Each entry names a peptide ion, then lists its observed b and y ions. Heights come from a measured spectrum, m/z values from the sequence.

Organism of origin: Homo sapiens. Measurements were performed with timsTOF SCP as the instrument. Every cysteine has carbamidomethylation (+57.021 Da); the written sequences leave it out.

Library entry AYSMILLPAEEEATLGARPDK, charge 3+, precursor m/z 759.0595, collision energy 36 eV
322.140: 38% <b3>,
359.193: 57% <y3>,
429.246: 43% <y8(2+)>,
453.180: 17% <b4>,
529.285: 40% <y10(2+)>,
566.264: 47% <b5>,
643.352: 24% <y6>,
693.847: 44% <y13(2+)>,
742.373: 100% <y14(2+)>,
756.436: 38% <y7>,
792.432: 11% <b7>,
798.915: 44% <y15(2+)>,
855.457: 46% <y16(2+)>,
857.484: 15% <y8>,
911.999: 36% <y17(2+)>,
977.519: 55% <y18(2+)>,
1021.035: 43% <y19(2+)>,
1057.564: 50% <y10>,
1102.567: 27% <y20(2+)>,
1186.606: 24% <y11>,
1483.739: 27% <y14>

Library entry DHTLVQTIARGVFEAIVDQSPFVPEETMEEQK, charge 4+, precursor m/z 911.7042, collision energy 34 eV
533.257: 49% <y4>,
560.745: 100% <y9(2+)>,
732.340: 70% <y12(2+)>,
819.934: 20% <b15(2+)>,
876.476: 41% <b16(2+)>,
897.399: 56% <y15(2+)>,
926.010: 70% <b17(2+)>,
1023.430: 34% <y8>,
1047.553: 47% <b19(2+)>,
1091.069: 39% <b20(2+)>,
1120.483: 35% <y9>,
1262.663: 49% <b23(2+)>

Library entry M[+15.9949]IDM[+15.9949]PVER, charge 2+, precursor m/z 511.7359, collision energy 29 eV
261.127: 92% <b2>,
304.162: 31% <y2>,
376.154: 10% <b3>,
403.230: 48% <y3>,
500.283: 100% <y4>,
523.189: 44% <b4>,
647.318: 62% <y5>,
762.345: 88% <y6>,
848.353: 54% <b7>,
875.429: 43% <y7>

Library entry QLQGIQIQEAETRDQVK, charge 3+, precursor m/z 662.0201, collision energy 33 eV
370.208: 94% <b3>,
540.314: 81% <b5>,
602.302: 100% <y10(2+)>,
645.368: 39% <y5>,
658.844: 79% <y11(2+)>,
722.873: 60% <y12(2+)>,
807.926: 47% <y14(2+)>,
871.955: 51% <y15(2+)>,
928.497: 53% <y16(2+)>,
946.495: 50% <y8>,
1075.538: 56% <y9>

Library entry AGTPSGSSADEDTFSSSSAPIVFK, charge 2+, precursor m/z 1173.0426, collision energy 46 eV
558.252: 100% <b7>,
603.386: 46% <y5>,
716.321: 75% <b9>,
935.520: 17% <y9>,
1497.598: 36% <b16>

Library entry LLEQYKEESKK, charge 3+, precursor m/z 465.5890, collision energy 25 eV
227.175: 14% <b2>,
275.208: 13% <y2>,
310.666: 19% <y5(2+)>,
362.240: 23% <y3>,
374.714: 22% <y6(2+)>,
452.742: 20% <b7(2+)>,
456.245: 18% <y7(2+)>,
484.277: 11% <b4>,
491.282: 8% <y4>,
520.275: 41% <y8(2+)>,
584.796: 51% <y9(2+)>,
620.325: 10% <y5>,
624.827: 15% <b10(2+)>,
641.338: 100% <y10(2+)>,
647.340: 11% <b5>,
748.420: 13% <y6>,
911.483: 14% <y7>,
1039.542: 7% <y8>

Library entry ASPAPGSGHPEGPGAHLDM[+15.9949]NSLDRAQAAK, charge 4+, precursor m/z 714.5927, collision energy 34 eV
256.129: 100% <b3>,
327.166: 65% <b4>,
480.267: 80% <y9(2+)>,
537.289: 84% <y10(2+)>,
644.384: 18% <y6>,
934.458: 36% <y18(2+)>,
1047.505: 56% <y20(2+)>